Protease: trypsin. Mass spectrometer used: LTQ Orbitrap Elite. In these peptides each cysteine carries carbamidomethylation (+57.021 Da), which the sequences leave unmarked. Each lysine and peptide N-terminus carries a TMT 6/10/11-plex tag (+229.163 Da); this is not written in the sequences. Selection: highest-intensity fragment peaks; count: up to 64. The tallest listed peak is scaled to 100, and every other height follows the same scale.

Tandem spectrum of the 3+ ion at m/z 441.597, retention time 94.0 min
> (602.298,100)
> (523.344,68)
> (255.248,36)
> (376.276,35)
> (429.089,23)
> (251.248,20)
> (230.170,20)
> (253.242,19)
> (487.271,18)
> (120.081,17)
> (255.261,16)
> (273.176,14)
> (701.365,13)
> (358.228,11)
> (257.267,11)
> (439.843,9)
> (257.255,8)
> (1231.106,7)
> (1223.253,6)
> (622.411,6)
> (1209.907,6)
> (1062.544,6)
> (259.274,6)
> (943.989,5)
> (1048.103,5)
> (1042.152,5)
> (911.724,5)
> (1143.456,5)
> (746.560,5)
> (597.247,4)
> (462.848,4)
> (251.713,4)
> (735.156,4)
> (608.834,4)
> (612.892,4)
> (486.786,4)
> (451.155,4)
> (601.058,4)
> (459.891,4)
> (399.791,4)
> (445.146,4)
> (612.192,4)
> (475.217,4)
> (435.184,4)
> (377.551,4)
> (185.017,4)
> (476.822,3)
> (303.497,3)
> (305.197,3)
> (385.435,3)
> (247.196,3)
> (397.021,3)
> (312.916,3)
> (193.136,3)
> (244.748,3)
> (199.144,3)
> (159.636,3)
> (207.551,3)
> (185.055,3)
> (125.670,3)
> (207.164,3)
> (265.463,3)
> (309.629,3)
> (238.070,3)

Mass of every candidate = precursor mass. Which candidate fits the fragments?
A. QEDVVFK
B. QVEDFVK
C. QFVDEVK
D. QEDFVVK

QEDVVFK, choice A. Matches among the b and y ions: 7 for A, 4 for B, 2 for C and 4 for D.

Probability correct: 98%
Peak assignments: [(602.298, "b3"), (523.344, "y2"), (376.276, "y1"), (230.170, "whole tag"), (487.271, "b2"), (120.081, "immonium F"), (701.365, "b4"), (358.228, "b1"), (622.411, "y3"), (199.144, "internal VV")]